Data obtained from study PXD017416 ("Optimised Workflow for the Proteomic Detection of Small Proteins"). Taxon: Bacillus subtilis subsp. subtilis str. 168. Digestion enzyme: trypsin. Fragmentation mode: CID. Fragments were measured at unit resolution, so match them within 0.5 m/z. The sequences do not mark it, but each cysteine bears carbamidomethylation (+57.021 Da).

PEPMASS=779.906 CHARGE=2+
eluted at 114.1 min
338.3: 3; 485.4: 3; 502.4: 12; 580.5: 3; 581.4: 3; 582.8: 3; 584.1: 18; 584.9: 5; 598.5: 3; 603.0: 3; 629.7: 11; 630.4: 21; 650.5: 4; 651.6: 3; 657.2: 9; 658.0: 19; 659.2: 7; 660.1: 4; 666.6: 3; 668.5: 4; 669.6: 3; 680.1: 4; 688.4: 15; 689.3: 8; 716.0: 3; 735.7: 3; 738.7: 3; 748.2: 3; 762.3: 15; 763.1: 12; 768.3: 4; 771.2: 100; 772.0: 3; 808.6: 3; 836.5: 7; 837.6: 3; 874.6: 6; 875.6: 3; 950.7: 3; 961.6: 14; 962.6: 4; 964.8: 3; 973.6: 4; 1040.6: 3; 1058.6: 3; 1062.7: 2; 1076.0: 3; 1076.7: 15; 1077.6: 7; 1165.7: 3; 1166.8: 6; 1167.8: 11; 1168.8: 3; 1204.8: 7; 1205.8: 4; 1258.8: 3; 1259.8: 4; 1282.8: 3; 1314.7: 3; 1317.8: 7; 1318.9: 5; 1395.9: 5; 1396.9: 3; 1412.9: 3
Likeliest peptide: QLLQDSWWNQLK, high
PTMs: none | Explained intensity: 51% | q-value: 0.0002 | Protein match: Uracil-DNA glycosylase (ung, P39615) | Location: 3-14
What each peak is: 771.2 p-H2O++; 1076.7 y8+; 688.4 y5+; 961.6 y7+; 502.4 y4+; 689.3 y5+ 13C; 1317.8 y10+; 1077.6 y8+ 13C; 1204.8 y9+; 874.6 y6+; 1318.9 y10+ 13C; 668.5 b6-NH3+; 962.6 y7+ 13C; 1205.8 y9+ 13C; 875.6 y6+ 13C; 581.4 b5-NH3+; 580.5 b5-H2O+; 598.5 b5+; 1040.6 b8-NH3+; 485.4 y4-NH3+; 1058.6 y8-H2O+; 603.0 y9++; 338.3 b3-NH3+; 716.0 y11++